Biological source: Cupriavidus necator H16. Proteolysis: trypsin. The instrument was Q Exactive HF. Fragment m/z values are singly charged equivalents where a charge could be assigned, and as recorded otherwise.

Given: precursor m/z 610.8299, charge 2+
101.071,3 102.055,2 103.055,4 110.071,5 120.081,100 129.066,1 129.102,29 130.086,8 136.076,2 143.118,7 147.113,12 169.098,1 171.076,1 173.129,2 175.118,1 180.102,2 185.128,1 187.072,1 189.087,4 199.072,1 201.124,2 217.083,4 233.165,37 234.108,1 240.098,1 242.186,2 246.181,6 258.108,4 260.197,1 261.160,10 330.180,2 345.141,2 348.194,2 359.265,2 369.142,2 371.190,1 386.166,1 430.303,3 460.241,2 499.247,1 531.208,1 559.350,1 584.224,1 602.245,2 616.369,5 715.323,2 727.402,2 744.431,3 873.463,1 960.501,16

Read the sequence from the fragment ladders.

Precursor (2+) at m/z 610.8299: neutral mass 1219.645 Da.

Here is the y series, read from the C-terminus and starting from water plus a proton (19.018):
y1 147.113: +128.095 = K
y2 246.181: +99.068 = V
y3 359.265: +113.084 = L/I
y4 430.303: +71.038 = A
y5 559.350: +129.047 = E
y6 616.369: +57.019 = G
y7 744.431: +128.062 = Q
y8 873.463: +129.032 = E
y9 960.501: +87.038 = S
How far from the last y ion to MH+? 260.15 = a gap (could be F + L/I, in either order)

Here is the b series, read from the N-terminus and starting from a proton (1.007):
b2 261.160: +260.153 = a gap (could be F + L/I, in either order)
b3 348.194: +87.034 = S

Sequence with mass gaps: [260.153 Da]SEQGEALVK. L stands for leucine or isoleucine, which have the same mass.

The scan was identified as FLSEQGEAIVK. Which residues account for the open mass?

- FL: calculated 260.152, observed 260.153
Total: 1219.645 Da calculated, 1219.645 Da from the precursor.

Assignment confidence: secure, 99%
Marked peaks:
147.113	y1
246.181	y2
359.265	y3
430.303	y4
559.350	y5
616.369	y6
744.431	y7
873.463	y8
960.501	y9
261.160	b2
348.194	b3
129.102	y1-H2O
130.086	y1-NH3
727.402	y7-NH3
330.180	b3-H2O
233.165	a2
173.129	internal LS-CO
185.128	internal AI
187.072	internal GE
189.087	internal SE-CO
199.072	internal SE-H2O
201.124	internal LS
217.083	internal SE
240.098	internal EQ-H2O
258.108	internal EQ
345.141	internal SEQ
371.190	internal GEAI
386.166	internal QGEA
101.071	Imm-Q
102.055	Imm-E
120.081	Imm-F